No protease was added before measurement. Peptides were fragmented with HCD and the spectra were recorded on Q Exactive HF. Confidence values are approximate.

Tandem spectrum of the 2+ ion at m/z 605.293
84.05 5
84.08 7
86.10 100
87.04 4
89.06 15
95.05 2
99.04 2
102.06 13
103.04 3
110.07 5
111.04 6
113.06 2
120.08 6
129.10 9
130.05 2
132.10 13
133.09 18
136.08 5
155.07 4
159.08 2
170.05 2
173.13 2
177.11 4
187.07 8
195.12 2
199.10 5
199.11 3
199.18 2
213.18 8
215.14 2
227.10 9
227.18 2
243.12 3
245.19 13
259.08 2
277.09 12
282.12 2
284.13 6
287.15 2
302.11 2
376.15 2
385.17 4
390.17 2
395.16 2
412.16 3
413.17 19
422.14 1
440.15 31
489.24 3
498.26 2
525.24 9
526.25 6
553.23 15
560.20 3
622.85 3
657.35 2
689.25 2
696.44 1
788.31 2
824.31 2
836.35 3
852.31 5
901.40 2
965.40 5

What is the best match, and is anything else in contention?
M[+15.9949]EYIPEGEIL
Match confidence: 0.99
Other contenders: none

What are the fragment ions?
132.10 [y1] | 245.19 [y2] | 657.35 [y6] | 277.09 [b2] | 440.15 [b3] | 553.23 [b4] | 836.35 [b7] | 965.40 [b8] | 227.18 [y2-18] | 259.08 [b2-18] | 376.15 [b3-64] | 422.14 [b3-18] | 489.24 [b4-64] | 901.40 [b8-64] | 412.16 [a3] | 525.24 [a4] | 159.08 [internal EG-28] | 187.07 [internal EG] | 199.11 [internal PE-28] | 227.10 [internal PE] | 284.13 [internal PEG] | 413.17 [internal PEGE] | 526.25 [internal PEGEI] | 84.05 [immonium E-18] | 86.10 [immonium L/I] | 102.06 [immonium E] | 136.08 [immonium Y]

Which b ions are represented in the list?
b2, b3, b4, b7 and b8.

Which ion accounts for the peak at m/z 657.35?
You are looking at y6 at m/z 657.35, which corresponds to the last 6 residues (PEGEIL), charge 1+.